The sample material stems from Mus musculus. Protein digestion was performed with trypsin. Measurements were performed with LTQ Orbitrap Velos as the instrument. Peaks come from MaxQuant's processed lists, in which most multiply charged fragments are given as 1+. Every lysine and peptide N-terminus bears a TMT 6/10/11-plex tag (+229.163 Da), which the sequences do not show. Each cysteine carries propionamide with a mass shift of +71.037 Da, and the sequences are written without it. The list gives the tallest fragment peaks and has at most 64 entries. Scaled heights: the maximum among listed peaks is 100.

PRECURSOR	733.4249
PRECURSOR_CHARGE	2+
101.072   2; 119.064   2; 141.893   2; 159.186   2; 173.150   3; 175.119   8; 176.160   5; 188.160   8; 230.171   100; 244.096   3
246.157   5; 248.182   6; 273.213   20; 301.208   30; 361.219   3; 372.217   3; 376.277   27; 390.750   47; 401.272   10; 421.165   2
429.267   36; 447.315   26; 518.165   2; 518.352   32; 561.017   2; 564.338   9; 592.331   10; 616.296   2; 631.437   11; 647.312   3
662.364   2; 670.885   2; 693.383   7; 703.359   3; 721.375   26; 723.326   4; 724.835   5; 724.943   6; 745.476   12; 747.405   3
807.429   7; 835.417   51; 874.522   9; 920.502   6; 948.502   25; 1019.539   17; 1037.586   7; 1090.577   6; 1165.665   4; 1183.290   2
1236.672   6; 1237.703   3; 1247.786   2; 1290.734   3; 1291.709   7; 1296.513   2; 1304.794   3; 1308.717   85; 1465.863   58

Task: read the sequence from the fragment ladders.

Taking the precursor at m/z 733.4249 with its charge of 2+, we get a neutral mass of 1464.835 Da.

Series: y; read from: C-terminus; start: water plus a proton (19.018):
y1 376.277: +357.259 = K(+229.16)
y2 447.315: +71.038 = A
y3 518.352: +71.037 = A
y4 631.437: +113.085 = L/I
y5 745.476: +114.039 = N
y6 874.522: +129.046 = E
y7 1037.586: +163.064 = Y
Between the last y ion and the whole peptide (MH+): 428.26 = a gap consistent with A + Q, after taking off the terminal +229.16

For the b series, read from the N-terminus and start from a proton (1.007):
b1 301.208: +300.201 = A with the terminal +229.16
b2 429.267: +128.059 = Q
b3 592.331: +163.064 = Y
b4 721.375: +129.044 = E
b5 835.417: +114.042 = N
b6 948.502: +113.085 = L/I
b7 1019.539: +71.037 = A
b8 1090.577: +71.038 = A
The last b ion falls 357.25 short of MH+ minus water, which corresponds to K(+229.16)

Record: peptide AQYENIAAK, matched; mass 1464.834 Da, calculated. Caveat: nothing in these steps tells L from I.

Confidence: almost certain
Fragment annotation: imm(Q) at 101.072, cleaved tag at 230.171, internal EN at 244.096, a1 at 273.213, b1 at 301.208, y1 at 376.277, a2 at 401.272, b2 at 429.267, y2 at 447.315, y3 at 518.352, a3 at 564.338, b3 at 592.331, y4 at 631.437, a4 at 693.383, b4-H2O at 703.359, b4 at 721.375, y5 at 745.476, b5 at 835.417, y6 at 874.522, a6 at 920.502, b6 at 948.502, b7 at 1019.539, y7 at 1037.586, b8 at 1090.577